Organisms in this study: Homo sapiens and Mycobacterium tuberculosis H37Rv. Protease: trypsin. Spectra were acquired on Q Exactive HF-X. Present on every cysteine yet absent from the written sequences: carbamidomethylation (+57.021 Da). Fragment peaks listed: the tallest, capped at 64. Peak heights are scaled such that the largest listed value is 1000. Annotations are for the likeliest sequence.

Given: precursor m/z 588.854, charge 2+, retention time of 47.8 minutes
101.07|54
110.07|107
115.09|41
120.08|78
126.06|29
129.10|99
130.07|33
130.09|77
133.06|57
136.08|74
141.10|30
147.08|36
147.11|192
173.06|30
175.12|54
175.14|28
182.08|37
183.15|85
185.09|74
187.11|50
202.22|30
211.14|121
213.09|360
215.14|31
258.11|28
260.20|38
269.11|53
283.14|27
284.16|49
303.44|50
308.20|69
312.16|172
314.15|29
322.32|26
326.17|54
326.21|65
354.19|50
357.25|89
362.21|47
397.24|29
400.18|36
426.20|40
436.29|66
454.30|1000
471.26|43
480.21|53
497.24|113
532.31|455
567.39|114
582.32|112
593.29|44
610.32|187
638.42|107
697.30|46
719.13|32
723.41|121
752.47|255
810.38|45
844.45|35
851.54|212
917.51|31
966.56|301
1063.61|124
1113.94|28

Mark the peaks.
129.10: y(1)-H2O
130.09: y(1)-NH3
147.11: y(1)
183.15: a(2)
185.09: internal PD-CO
211.14: b(2)
213.09: internal PD
260.20: y(2)
308.20: internal LPP
312.16: internal PDV
326.17: b(3)
357.25: y(3)
400.18: internal DVNA
426.20: internal PDVN
436.29: y(4)-H2O
454.30: y(4)
497.24: internal PDVNA
532.31: y(10)^2
567.39: y(5)
582.32: a(6)
593.29: b(6)-NH3
610.32: b(6)
638.42: y(6)
723.41: b(7)
752.47: y(7)
851.54: y(8)
917.51: b(9)
966.56: y(9)
1063.61: y(10)

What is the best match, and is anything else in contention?
1. IPDVNALPPIK 99%

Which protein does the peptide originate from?
2-oxoglutarate oxidoreductase subunit KorA (korA, O53182, Mycobacterium tuberculosis), residues 433 to 443.

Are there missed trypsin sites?
No.

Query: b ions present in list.
b2, b3, b6, b7 and b9.